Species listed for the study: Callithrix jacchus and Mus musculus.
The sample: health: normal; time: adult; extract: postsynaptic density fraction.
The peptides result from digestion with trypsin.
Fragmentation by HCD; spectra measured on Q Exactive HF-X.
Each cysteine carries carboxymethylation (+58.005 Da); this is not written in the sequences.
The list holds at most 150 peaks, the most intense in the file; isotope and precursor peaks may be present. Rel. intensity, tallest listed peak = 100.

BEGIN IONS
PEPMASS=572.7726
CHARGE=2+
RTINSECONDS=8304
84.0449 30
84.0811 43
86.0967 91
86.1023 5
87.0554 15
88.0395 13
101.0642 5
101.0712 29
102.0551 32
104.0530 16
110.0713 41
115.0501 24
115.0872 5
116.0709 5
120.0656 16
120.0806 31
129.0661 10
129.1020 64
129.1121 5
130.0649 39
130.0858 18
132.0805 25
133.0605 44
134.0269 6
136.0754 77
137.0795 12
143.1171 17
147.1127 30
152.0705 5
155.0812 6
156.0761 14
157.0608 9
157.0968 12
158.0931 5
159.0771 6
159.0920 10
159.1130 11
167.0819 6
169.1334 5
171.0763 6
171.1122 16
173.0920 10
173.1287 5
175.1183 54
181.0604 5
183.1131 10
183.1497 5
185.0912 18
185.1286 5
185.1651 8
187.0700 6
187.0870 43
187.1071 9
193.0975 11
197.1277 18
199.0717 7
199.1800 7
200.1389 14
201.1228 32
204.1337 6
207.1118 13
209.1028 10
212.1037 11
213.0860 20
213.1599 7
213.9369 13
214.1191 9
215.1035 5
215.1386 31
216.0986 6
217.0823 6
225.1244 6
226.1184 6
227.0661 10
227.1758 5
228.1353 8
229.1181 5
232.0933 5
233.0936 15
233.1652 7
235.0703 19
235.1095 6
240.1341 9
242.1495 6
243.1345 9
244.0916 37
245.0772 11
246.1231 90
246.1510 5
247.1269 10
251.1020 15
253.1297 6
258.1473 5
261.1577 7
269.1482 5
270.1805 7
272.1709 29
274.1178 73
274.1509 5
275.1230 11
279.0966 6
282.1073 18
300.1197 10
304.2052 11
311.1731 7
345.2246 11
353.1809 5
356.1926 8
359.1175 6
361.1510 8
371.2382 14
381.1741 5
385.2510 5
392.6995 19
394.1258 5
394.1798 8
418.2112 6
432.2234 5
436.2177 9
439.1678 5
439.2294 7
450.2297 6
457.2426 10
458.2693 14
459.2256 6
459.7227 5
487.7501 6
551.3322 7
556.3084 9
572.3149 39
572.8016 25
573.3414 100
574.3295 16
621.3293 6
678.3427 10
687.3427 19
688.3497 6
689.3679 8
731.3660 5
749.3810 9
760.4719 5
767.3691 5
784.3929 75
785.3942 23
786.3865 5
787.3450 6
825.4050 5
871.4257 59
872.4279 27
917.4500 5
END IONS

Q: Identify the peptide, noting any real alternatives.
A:
#1 SWSPDNSPVR: very strong

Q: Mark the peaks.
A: a2 246.1231; y7 784.3929; b2 274.1178; y8 871.4257; y1 175.1183; y8 M+1 872.4279; y7 M+1 785.3942; y6 687.3427; y7(2+) 392.6995; internal SPD-18 282.1073; immonium N 87.0554; y4 458.2693; y3 371.2382; immonium D 88.0395; b2 M+1 275.1230; immonium W 159.0920; a2 M+1 247.1269; internal SPD 300.1197; y8(2+) 436.2177; b3 361.1510; y6 M+1 688.3497; y7-17 767.3691; y1-17 158.0931; immonium R 129.1121

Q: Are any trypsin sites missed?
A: No missed cleavages.